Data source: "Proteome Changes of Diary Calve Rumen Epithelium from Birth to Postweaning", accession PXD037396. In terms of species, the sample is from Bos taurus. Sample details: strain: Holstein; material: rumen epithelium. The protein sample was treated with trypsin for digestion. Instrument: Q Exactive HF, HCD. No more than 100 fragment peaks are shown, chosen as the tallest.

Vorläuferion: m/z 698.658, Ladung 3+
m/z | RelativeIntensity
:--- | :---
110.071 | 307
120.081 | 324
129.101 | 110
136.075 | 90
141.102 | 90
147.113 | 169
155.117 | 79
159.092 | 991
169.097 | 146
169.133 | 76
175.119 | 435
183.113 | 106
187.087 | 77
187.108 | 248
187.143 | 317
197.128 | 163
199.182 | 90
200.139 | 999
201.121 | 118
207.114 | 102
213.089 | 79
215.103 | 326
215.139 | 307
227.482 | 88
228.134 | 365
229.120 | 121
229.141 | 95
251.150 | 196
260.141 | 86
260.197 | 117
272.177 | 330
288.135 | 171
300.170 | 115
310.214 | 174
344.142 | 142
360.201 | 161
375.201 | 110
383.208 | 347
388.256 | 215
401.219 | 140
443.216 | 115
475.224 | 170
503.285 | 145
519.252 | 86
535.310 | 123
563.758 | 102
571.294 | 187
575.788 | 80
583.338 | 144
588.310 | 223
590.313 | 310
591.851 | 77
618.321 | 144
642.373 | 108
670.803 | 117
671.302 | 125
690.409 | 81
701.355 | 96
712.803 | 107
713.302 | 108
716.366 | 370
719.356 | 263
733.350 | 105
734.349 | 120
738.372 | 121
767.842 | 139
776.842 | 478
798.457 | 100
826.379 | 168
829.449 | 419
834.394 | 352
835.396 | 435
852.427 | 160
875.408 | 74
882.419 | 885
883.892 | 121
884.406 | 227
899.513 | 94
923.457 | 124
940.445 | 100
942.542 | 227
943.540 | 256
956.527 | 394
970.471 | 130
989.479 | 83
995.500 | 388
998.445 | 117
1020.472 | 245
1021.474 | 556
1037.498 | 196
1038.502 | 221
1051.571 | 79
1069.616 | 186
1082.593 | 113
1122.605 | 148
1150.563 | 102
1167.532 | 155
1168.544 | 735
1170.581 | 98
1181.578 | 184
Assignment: VDIDVPDVDVHGPDWHLK plus a calcium ion in place of two protons (+37.947 Da), site not determined
How sure: good
Protein: AHNAK nucleoprotein (AHNAK, A0A3Q1NE82)
Taxon: Bos taurus
Precursor neutral mass: 2092.952 Da
Fragment assignments: y1 +K (147.113) | y2 +L (260.197) | y4 +WH (583.338) | y7 +GPD (852.427) | y8 +H (989.479) | y11²⁺ +VD[Cation:Ca]V (670.803) | y13²⁺ +PD (776.842) | y14²⁺ +V (826.379) | y15²⁺ +D (883.892) | y16²⁺ +I (940.445) | b2 +VD (215.103) | b4 +ID (443.216) | y1-H2O (129.101) | y7-NH3 (835.396) | y13-H2O²⁺ (767.842) | a2 (187.108) | int(DID) (344.142) | imm. H (110.071) | imm. W (159.092) | y11²⁺ 13C (671.302)